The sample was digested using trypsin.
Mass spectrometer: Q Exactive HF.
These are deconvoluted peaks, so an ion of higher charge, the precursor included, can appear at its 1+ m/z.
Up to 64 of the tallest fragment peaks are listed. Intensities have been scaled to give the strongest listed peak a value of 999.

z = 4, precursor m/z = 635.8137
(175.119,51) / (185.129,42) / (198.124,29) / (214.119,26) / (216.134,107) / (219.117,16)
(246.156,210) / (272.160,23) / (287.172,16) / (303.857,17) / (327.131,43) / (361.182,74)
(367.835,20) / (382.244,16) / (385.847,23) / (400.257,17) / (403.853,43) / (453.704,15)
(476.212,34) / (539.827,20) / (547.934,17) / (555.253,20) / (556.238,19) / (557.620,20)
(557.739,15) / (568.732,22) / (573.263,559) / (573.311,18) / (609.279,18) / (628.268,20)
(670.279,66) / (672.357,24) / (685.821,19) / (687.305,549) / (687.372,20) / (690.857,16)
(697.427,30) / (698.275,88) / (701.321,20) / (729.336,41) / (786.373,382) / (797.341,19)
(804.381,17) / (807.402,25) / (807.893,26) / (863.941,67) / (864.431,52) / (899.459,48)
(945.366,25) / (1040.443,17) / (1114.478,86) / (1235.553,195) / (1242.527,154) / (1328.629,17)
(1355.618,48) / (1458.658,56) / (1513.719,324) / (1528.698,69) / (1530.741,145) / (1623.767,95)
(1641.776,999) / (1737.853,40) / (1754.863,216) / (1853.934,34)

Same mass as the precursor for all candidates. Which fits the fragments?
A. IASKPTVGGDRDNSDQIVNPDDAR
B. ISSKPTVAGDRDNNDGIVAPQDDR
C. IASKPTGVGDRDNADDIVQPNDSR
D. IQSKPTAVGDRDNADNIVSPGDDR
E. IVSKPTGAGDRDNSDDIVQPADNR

A (IASKPTVGGDRDNSDQIVNPDDAR).

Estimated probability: 0.99
What each peak is: 175.119 -> y1 +R, 246.156 -> y2 +A, 361.182 -> y3 +D, 476.212 -> y4 +D, 573.263 -> y5 +P, 687.305 -> y6 +N, 786.373 -> y7 +V, 899.459 -> y8 +I, 1458.658 -> y13, 185.129 -> b2 +IA, 272.160 -> b3 +S, 400.257 -> b4 +K, 697.427 -> b7 +PTV, 1513.719 -> b15, 1641.776 -> b16 +Q, 547.934 -> b16^3+, 1754.863 -> b17 +I, 1853.934 -> b18 +V, 555.253 -> y5-H2O, 556.238 -> y5-NH3, 670.279 -> y6-NH3, 382.244 -> b4-H2O, 690.857 -> b14-H2O^2+, 1623.767 -> b16-H2O, 1737.853 -> b17-NH3, 198.124 -> internal-SK-H2O, 214.119 -> internal-VN, 216.134 -> internal-SK, 287.172 -> internal-ASK, 327.131 -> internal-NPD